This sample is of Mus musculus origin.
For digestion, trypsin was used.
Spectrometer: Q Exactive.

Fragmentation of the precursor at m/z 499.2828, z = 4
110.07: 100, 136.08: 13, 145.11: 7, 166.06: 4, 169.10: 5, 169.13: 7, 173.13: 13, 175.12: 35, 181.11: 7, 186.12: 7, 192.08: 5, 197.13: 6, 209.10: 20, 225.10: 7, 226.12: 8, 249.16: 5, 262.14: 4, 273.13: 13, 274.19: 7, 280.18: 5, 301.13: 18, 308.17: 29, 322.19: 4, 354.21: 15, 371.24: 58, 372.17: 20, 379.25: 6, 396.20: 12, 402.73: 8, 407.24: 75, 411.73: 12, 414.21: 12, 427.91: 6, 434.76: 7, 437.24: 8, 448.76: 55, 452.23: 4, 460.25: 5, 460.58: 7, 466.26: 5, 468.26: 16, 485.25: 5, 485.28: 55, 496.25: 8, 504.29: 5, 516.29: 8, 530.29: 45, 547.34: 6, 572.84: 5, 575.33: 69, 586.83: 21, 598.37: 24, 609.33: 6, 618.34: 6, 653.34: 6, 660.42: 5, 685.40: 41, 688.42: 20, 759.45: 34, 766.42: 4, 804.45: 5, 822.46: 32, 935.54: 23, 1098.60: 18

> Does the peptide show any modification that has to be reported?
Yes; an iTRAQ 4-plex tag on the N-terminus.

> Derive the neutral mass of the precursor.
First m/z − 1.00728, then × 4: 1993.102 Da.

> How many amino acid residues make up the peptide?
A total of 16 residues.

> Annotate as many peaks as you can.
175.12 (y1 +R), 274.19 (y2 +V), 371.24 (y3 +P), 186.12 (y3(2+)), 485.28 (y4 +N), 598.37 (y5 +L), 685.40 (y6 +S), 822.46 (y7 +H), 411.73 (y7(2+)), 935.54 (y8 +I), 1098.60 (y9 +Y), 618.34 (y10(2+) +H), 308.17 (b1 +(+144.10)-Y), 407.24 (b2 +V), 504.29 (b3 +P), 575.33 (b4 +A), 688.42 (b5 +L), 759.45 (b6 +A), 448.76 (b7(2+) +H), 530.29 (b8(2+) +Y), 586.83 (b9(2+) +I), 437.24 (b10(3+) +H), 466.26 (b11(3+) +S), 354.21 (y3-NH3), 468.26 (y4-NH3), 804.45 (y7-H2O), 402.73 (y7-H2O(2+)), 609.33 (y10-H2O(2+)), 280.18 (a1), 379.25 (a2), 547.34 (a4), 660.42 (a5), 169.10 (int. PA), 169.13 (int. VP-CO), 181.11 (int. AH-CO), 197.13 (int. VP), 209.10 (int. AH), 225.10 (int. HS), 273.13 (int. HY-CO), 301.13 (int. HY), 322.19 (int. LAH), 372.17 (int. AHY), 414.21 (int. HYI), 452.23 (int. HSLN), 485.25 (int. LAHY), 653.34 (int. PALAHY), 110.07 (imm. H), 136.08 (imm. Y), 145.11 (cleaved tag)

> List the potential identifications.
  (+144.10)-YVPALAHYIHSLNPVR: near certain, 99%

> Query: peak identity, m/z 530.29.
The peak at m/z 530.29 is assigned to b8(2+), which represents the first 8 residues (YVPALAHY), charge 2+.

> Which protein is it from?
Probable serine carboxypeptidase CPVL (Cpvl, Q9D3S9), residues 211 to 226.